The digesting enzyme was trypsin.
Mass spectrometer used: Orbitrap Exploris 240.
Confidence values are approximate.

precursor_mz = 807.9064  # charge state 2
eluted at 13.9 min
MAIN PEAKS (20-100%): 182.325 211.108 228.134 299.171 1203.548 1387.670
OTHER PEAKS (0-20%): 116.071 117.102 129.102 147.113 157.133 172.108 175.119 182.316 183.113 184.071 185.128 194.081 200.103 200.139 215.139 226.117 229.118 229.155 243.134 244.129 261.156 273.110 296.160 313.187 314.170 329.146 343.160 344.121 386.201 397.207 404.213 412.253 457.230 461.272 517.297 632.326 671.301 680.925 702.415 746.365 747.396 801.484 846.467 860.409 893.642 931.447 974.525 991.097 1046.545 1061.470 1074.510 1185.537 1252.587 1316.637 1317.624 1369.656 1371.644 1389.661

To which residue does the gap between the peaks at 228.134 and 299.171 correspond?
Taking the difference yields 71.037, in agreement with alanine (A), residue mass 71.037.

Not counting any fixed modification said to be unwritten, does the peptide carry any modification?
Yes (methylation on E6 and methylation on E12).

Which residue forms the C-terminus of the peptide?
Lysine [K].

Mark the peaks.
b2 228.134
b3 299.171
b2-NH3 211.108
y12 1387.670
y10 1203.548
y9 1074.510
y8 931.447
y11 1316.637
y7 860.409
y1-H2O 129.102
y2 261.156
a2 200.139
y3 404.213
y4 517.297
internal-ALE 314.170
y6 746.365
y3-H2O 386.201
internal-QA 200.103
internal-QAL 313.187
y1 147.113
internal-E[Methyl]AN 329.146
internal-LE 243.134
internal-AL 185.128
y5 632.326
internal-AL-CO 157.133
internal-NND 344.121
internal-NDL 343.160
y10-H2O 1185.537
internal-QA-CO 172.108
y2-NH3 244.129
internal-ALEE[Methyl] 457.230
y12-H2O 1369.656
internal-ALE-H2O 296.160
internal-DL 229.118
internal-LE-CO 215.139
internal-EE[Methyl] 273.110
b4 412.253

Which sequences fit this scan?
{"VQALEE[Methyl]ANNDLE[Methyl]NK": 0.90}

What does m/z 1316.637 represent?
For m/z 1316.637, the assignment is y11: the last 11 residues (LEEANNDLENK), charge 1+.

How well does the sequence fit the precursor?
The calculated m/z equals 807.9021; accordingly, the error equals +5.3 ppm.

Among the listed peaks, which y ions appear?
y1, y2, y3, y4, y5, y6, y7, y8, y9, y10, y11 and y12.